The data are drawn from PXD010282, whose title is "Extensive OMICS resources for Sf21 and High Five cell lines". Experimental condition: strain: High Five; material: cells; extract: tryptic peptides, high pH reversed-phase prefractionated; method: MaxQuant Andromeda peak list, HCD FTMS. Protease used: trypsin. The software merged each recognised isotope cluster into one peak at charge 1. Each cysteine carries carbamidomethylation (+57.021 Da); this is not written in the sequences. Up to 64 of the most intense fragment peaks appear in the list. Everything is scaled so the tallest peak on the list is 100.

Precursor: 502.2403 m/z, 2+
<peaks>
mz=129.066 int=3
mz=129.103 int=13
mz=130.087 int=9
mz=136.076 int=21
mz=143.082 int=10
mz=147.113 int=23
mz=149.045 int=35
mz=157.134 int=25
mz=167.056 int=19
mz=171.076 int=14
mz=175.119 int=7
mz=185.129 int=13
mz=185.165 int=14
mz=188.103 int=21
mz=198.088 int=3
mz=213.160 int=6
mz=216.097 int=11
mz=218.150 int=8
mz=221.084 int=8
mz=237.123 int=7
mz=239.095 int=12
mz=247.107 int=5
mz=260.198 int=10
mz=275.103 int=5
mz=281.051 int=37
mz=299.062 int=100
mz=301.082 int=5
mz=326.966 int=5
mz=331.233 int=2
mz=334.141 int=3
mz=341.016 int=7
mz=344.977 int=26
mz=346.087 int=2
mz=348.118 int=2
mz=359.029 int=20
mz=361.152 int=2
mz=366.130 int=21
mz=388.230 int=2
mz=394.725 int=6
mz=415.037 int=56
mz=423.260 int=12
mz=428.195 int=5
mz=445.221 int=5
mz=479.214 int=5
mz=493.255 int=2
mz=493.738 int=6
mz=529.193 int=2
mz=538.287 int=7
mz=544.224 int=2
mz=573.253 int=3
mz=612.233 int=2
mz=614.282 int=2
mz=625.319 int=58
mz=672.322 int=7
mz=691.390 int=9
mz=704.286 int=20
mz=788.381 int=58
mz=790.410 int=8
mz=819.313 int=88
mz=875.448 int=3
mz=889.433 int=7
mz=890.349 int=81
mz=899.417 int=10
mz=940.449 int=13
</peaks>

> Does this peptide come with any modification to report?
No, there is none to report.

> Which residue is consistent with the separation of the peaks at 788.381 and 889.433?
The gap amounts to 101.052; the matching residue is threonine (T) at residue mass 101.048.

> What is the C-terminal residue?
K, lysine.

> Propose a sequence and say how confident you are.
{"NTYSDYLK": 0.99}

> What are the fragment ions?
129.10: y1-H2O | 130.09: y1-NH3 | 136.08: immonium Y | 147.11: y1 | 188.10: a2 | 198.09: b2-H2O | 216.10: b2 | 260.20: y2 | 348.12: int. YSD-H2O | 361.15: b3-H2O | 366.13: int. YSD | 423.26: y3 | 445.22: y7 2+ | 479.21: int. SDYL | 529.19: int. YSDY | 538.29: y4 | 625.32: y5 | 788.38: y6 | 889.43: y7

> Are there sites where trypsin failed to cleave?
No missed cleavages.

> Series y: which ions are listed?
y1, y2, y3, y4, y5, y6 and y7.

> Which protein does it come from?
RNA helicase (LOC113494093, A0A7E5VI89, Trichoplusia ni), residues 482 to 489.

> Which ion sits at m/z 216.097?
m/z 216.097 is identified as b2, representing the first 2 residues (NT), charge 1+.